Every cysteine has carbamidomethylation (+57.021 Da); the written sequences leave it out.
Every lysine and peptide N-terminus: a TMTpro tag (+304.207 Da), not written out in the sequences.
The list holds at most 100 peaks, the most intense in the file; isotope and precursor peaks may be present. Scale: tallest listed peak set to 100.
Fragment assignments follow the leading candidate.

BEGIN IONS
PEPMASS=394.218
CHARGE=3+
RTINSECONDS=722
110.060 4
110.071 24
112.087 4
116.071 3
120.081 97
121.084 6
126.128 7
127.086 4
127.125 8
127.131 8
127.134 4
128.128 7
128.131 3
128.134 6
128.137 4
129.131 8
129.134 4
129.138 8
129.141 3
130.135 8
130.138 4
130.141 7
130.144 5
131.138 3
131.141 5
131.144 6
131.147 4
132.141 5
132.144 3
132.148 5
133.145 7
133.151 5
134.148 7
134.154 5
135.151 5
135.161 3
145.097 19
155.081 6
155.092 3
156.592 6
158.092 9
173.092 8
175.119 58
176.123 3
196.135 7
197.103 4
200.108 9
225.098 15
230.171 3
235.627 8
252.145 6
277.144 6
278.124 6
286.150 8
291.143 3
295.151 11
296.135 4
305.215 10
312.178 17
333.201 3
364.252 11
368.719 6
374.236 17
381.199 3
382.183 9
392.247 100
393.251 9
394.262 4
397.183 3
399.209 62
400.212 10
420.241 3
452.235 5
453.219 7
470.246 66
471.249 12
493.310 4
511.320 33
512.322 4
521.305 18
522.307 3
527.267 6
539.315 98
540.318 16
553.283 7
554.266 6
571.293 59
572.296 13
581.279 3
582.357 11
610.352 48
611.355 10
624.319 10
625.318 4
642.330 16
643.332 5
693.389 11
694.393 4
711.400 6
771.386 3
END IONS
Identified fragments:
175.119,y1
312.178,y2
156.592,y2^2+
399.209,y3
200.108,y3^2+
470.246,y4
235.627,y4^2+
571.293,y5
286.150,y5^2+
642.330,y6
392.247,b1
539.315,b2
610.352,b3
711.400,b4
158.092,y1-NH3
295.151,y2-NH3
381.199,y3-H2O
382.183,y3-NH3
452.235,y4-H2O
453.219,y4-NH3
553.283,y5-H2O
554.266,y5-NH3
277.144,y5-H2O^2+
624.319,y6-H2O
771.386,y7-H2O
521.305,b2-H2O
693.389,b4-H2O
364.252,a1
511.320,a2
582.357,a3
145.097,internal AT-CO
155.081,internal AT-H2O
173.092,internal AT
197.103,internal SH-CO
225.098,internal SH
278.124,internal ASH-H2O
296.135,internal ASH
397.183,internal TASH
110.071,immonium H
112.087,immonium R-NH3
120.081,immonium F
305.215,tag ion
126.128,tag reporter
127.125,tag reporter
127.131,tag reporter
127.134,tag reporter
128.128,tag reporter
128.131,tag reporter
128.134,tag reporter
128.137,tag reporter
129.131,tag reporter
129.134,tag reporter
129.138,tag reporter
129.141,tag reporter
130.135,tag reporter
130.138,tag reporter
130.141,tag reporter
130.144,tag reporter
131.138,tag reporter
131.141,tag reporter
131.144,tag reporter
131.147,tag reporter
132.141,tag reporter
132.144,tag reporter
132.148,tag reporter
133.145,tag reporter
133.151,tag reporter
134.148,tag reporter
134.154,tag reporter
135.151,tag reporter
135.161,tag reporter
121.084,immonium F 13C
176.123,y1 13C
393.251,b1 13C
400.212,y3 13C
471.249,y4 13C
512.322,a2 13C
522.307,b2-H2O 13C
540.318,b2 13C
572.296,y5 13C
611.355,b3 13C
625.318,y6-H2O 13C
643.332,y6 13C
694.393,b4-H2O 13C
Sequence: SFATASHR (prob. 99%)
Chemical formula: C45[13C]7H82N14[15N]2O15
Bonds covered: 7 of 7
Residues whose order the peaks leave open: none

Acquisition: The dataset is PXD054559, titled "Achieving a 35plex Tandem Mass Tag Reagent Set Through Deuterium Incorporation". Sample organism: Homo sapiens. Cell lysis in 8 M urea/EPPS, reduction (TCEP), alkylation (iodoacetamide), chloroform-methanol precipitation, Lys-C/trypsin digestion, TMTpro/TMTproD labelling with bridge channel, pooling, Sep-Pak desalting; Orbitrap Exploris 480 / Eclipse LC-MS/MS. Sample details: material: cells. Enzymatic digestion was performed using trypsin. Fragmentation | HCD.